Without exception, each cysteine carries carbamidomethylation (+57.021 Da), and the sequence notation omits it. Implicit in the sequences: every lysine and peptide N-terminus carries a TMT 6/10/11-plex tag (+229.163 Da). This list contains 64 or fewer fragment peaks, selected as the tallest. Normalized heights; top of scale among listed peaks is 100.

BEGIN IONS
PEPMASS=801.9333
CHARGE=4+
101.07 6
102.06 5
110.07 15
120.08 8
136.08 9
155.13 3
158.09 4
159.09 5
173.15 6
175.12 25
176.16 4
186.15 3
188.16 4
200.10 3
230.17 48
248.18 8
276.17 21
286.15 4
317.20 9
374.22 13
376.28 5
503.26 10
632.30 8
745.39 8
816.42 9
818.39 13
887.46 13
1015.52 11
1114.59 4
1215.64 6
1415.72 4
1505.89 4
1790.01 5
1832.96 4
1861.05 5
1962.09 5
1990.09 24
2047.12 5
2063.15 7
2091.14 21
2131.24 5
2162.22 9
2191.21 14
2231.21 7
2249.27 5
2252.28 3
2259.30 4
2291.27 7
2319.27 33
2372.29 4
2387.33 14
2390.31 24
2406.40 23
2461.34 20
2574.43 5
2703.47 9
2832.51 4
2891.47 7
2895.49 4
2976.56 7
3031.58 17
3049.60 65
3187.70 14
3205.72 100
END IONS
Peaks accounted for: 175.12 (y(1) +R); 374.22 (y(3) +AQ); 503.26 (y(4) +E); 632.30 (y(5) +E); 745.39 (y(6) +L); 816.42 (y(7) +A); 887.46 (y(8) +A); 1015.52 (y(9) +Q); 1114.59 (y(10) +V); 1215.64 (y(11) +T); 1415.72 (y(13) +AE); 2387.33 (y(17)); 317.20 (b(1) +S); 818.39 (b(5)); 1790.01 (b(9)); 1861.05 (b(10) +A); 1990.09 (b(11) +E); 2091.14 (b(12) +T); 158.09 (y(1)-NH3); 286.15 (y(2)-NH3); 2372.29 (b(15)-NH3); 1962.09 (a(11)); 2063.15 (a(12)); 101.07 (imm Q); 102.06 (imm E); 159.09 (imm W); 230.17 (whole tag)
ID: SWAEDEKQKAETVQAALEEAQR
Assignment confidence: 99%
Formula: C130[13C]12H229N34[15N]3O46
Bond coverage: 14 of 21
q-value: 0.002
Precursor neutral mass: 3203.704 Da

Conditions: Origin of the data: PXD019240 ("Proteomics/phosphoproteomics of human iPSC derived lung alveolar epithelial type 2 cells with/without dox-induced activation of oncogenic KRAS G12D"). Sample source (organism): Homo sapiens. Experimental condition: strain: iPSC line with NKX2-1 GFP and SFTPC tdTomato reporters; material: iPSC-derived alveolar epithelial type 2 cells; genotype: doxycycline-inducible KRAS G12D in AAVS1; extract: whole proteome; tmt mix: doxycycline vs vehicle. Proteins were cut into peptides with trypsin. Measurements were performed with Q Exactive HF-X as the instrument. Where isotope peaks gave a fragment's charge, it was converted to its singly charged m/z.